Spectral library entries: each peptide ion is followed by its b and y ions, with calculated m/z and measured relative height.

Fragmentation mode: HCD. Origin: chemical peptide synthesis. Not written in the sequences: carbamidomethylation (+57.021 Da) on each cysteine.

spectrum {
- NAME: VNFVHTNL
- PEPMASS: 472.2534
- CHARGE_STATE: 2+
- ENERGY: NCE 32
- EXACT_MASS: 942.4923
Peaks
484.251|100% <y4>
214.119|75% <b2>
844.431|53% <y7>
132.102|46% <y1>
730.388|45% <y6>
583.320|26% <y5>
361.187|24% <b3>
812.405|6% <b7>
}

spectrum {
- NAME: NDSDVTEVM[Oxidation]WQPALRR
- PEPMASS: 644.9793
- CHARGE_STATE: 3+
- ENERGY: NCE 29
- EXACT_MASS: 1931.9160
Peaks
701.867|100% <y11^2>
852.430|93% <y14^2>
230.077|40% <b2>
751.401|40% <y12^2>
808.914|40% <y13^2>
651.343|23% <y10^2>
909.944|20% <y15^2>
586.821|17% <y9^2>
432.136|13% <b4>
175.119|10% <y1>
537.287|10% <y8^2>
317.109|7% <b3>
}

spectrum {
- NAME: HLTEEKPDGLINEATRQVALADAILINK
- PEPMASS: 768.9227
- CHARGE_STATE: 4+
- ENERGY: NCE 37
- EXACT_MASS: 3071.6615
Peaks
251.150|100% <b2>
261.156|71% <y2>
147.113|31% <y1>
374.240|27% <y3>
801.415|26% <b22^3>
738.378|22% <b6>
487.324|21% <y4>
610.283|20% <b5>
701.699|20% <b19^3>
739.394|17% <b20^3>
1237.138|17% <b23^2>
1201.619|16% <b22^2>
481.241|14% <b4>
1052.045|14% <b19^2>
475.733|11% <b8^2>
678.020|11% <b18^3>
560.785|9% <b10^2>
920.518|9% <y17^2>
1293.680|9% <b24^2>
352.198|8% <b3>
244.166|7% <y4^2>
644.997|7% <b17^3>
763.073|7% <b21^3>
1016.527|7% <b18^2>
1168.153|7% <y22^2>
617.327|6% <b11^2>
950.458|6% <b8>
977.060|6% <y18^2>
1062.113|6% <y20^2>
600.408|4% <y5>
671.445|4% <y6>
786.472|4% <y7>
835.431|4% <b7>
966.992|4% <b17^2>
1108.587|4% <b20^2>
1233.647|4% <b11>
602.311|3% <b16^3>
674.349|3% <b12^2>
825.094|3% <b23^3>
902.963|3% <b16^2>
941.513|3% <y26^3>
}

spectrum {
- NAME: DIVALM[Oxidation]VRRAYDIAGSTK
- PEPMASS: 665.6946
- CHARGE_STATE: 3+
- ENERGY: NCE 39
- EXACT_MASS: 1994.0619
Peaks
147.113|100% <y1>
229.118|93% <b2>
328.187|43% <b3>
248.160|39% <y2>
710.374|38% <b12^2>
802.435|33% <b14^2>
399.224|32% <b4>
576.335|22% <y6>
392.214|19% <y4>
335.193|17% <y3>
830.946|17% <b15^2>
883.983|17% <y16^2>
766.916|14% <b13^2>
463.251|11% <y5>
758.412|11% <b7>
834.448|10% <y15^2>
652.861|7% <b11^2>
691.362|6% <y7>
874.462|6% <b16^2>
512.308|4% <b5>
571.329|4% <b10^2>
}

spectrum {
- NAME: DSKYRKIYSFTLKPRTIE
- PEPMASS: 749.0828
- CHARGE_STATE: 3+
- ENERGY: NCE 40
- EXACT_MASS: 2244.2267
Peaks
615.346|100% <y5>
743.441|42% <y6>
856.525|35% <y7>
957.573|29% <y8>
778.421|14% <b6>
148.060|13% <y1>
1191.673|12% <y10>
650.326|11% <b5>
1104.641|9% <y9>
891.505|7% <b7>
518.293|5% <y4>
527.788|5% <b8^2>
571.304|5% <b9^2>
203.066|4% <b2>
446.256|4% <b7^2>
958.044|4% <y15^2>
1354.737|4% <y11>
372.224|3% <y6^2>
389.714|3% <b6^2>
}

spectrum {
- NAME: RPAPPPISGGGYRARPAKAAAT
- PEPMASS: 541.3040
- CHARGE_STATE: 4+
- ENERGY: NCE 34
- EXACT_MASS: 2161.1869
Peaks
325.198|100% <b3>
717.384|74% <y15^2>
260.156|65% <b5^2>
211.629|58% <b4^2>
822.452|47% <y17^2>
681.717|41% <b21^3>
422.251|35% <b4>
120.066|33% <y1>
658.038|29% <b20^3>
773.926|24% <y16^2>
673.868|15% <y14^2>
308.682|13% <b6^2>
634.359|12% <b19^3>
870.979|11% <y18^2>
254.161|8% <b2>
580.988|8% <y18^3>
191.103|5% <y2>
610.680|5% <b18^3>
613.339|5% <y19^3>
629.362|5% <y7>
519.304|4% <b5>
645.357|4% <y13^2>
478.592|3% <y15^3>
511.951|3% <b15^3>
729.441|3% <b7>
516.286|2% <y16^3>
548.637|2% <y17^3>
851.468|2% <b17^2>
919.505|2% <y19^2>
408.740|1% <b8^2>
930.516|1% <b10>
}

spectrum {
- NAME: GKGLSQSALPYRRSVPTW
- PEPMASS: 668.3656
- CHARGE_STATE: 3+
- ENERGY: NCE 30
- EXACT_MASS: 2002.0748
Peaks
909.487|100% <y16^2>
824.434|43% <y14^2>
186.124|19% <b2>
880.976|13% <y15^2>
780.918|9% <y13^2>
716.888|6% <y12^2>
356.229|4% <b4>
901.500|4% <y7>
205.097|3% <y1>
243.145|3% <b3>
403.198|3% <y3>
673.372|3% <y11^2>
}

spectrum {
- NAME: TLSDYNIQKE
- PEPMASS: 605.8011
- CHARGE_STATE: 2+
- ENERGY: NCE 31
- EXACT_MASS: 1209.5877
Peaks
996.463|100% <y8>
215.139|49% <b2>
276.155|26% <y2>
404.214|18% <y3>
794.404|15% <y6>
909.431|12% <y7>
631.341|10% <y5>
517.298|8% <y4>
302.171|5% <b3>
148.060|2% <y1>
417.198|2% <b4>
694.304|2% <b6>
807.388|2% <b7>
1109.547|2% <y9>
580.261|1% <b5>
}